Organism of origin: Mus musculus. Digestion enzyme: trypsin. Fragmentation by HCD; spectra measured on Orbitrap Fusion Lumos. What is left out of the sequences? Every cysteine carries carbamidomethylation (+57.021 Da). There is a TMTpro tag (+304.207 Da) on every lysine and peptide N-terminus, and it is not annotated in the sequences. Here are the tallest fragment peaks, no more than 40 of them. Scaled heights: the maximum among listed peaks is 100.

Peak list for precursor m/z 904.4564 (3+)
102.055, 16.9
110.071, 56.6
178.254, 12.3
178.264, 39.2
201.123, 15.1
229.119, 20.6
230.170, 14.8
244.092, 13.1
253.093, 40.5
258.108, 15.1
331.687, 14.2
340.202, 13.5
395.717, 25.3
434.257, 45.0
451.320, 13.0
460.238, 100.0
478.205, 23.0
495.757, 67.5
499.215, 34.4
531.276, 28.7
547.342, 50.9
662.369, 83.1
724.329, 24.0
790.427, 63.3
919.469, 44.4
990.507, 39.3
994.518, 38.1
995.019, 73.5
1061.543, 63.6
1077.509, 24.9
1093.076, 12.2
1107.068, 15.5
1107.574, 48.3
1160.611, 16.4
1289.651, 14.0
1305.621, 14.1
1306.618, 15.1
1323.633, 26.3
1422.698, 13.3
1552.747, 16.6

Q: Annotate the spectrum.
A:
m/z 662.369: b3
m/z 995.019: b15^2+ isotope
m/z 1061.543: b7
m/z 790.427: b4
m/z 110.071: immonium H
m/z 547.342: b2
m/z 434.257: b1
m/z 919.469: b5
m/z 253.093: int HD
m/z 990.507: b6
m/z 994.518: b15^2+
m/z 499.215: y4
m/z 1323.633: y11
m/z 724.329: y6
m/z 478.205: int DPQH
m/z 229.119: y2-H2O
m/z 102.055: immonium E
m/z 1160.611: b8
m/z 1107.068: b17^2+
m/z 1306.618: y11-H2O isotope
m/z 258.108: int QE
m/z 1305.621: y11-H2O
m/z 1289.651: b9
m/z 1422.698: y12
m/z 244.092: int DQ

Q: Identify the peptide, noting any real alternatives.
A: EIDQEAAVEVSQLRDPQHDLD (prob. 99%)